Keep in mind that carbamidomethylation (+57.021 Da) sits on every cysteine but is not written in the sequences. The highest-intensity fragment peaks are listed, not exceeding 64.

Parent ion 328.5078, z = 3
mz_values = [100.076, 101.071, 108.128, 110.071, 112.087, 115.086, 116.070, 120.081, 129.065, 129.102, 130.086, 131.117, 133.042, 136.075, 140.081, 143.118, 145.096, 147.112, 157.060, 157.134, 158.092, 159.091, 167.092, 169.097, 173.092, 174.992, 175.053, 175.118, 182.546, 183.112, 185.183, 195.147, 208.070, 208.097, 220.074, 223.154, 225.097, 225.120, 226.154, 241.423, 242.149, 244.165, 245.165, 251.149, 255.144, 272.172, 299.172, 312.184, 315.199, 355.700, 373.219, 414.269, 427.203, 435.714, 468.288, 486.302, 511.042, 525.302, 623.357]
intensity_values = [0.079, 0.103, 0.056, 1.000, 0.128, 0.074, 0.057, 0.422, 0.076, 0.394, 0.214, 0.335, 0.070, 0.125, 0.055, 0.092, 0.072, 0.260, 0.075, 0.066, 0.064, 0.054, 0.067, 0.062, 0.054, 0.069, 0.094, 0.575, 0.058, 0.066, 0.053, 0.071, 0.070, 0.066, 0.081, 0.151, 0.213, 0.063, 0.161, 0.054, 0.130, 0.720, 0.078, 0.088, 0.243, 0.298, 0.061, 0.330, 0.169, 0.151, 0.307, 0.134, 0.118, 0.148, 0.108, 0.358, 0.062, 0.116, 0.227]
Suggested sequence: ICSHLTPR (confidence 99%)
Modifications: only the fixed ones
Precursor mass error: -0.3 ppm
Share of listed intensity explained: 47%
Bonds covered: 7 of 7
From protein: Myb-binding protein 1A (MYBBP1A, Q9BQG0)
Species: Homo sapiens
Precursor neutral mass: 982.502 Da
Termini: one end was not made by the enzyme
Matched peaks: Imm-H (110.071), Imm-R-NH3 (112.087), Imm-C(cam) (133.042), y1-NH3 (158.092), y1 (175.118), int(HL-CO) (223.154), int(SH) (225.097), int(HL) (251.149), y2-NH3 (255.144), y2 (272.172), y5++ (312.184), y6++ (355.700), y3 (373.219), y7-NH3++ (427.203), y7++ (435.714), y4-H2O (468.288), y4 (486.302), y5 (623.357)

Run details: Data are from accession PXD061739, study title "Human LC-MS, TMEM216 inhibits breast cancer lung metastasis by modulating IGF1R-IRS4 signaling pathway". Derived from Homo sapiens. Conditions of this sample: strain: 293FT; material: cells; genotype: Flag-TMEM216 expression; treatment: Flag pull-down, bait TMEM216; extract: anti-Flag affinity eluate, SDS-PAGE gel band. The digest was prepared with trypsin. MS/MS on Q Exactive, fragmentation by HCD.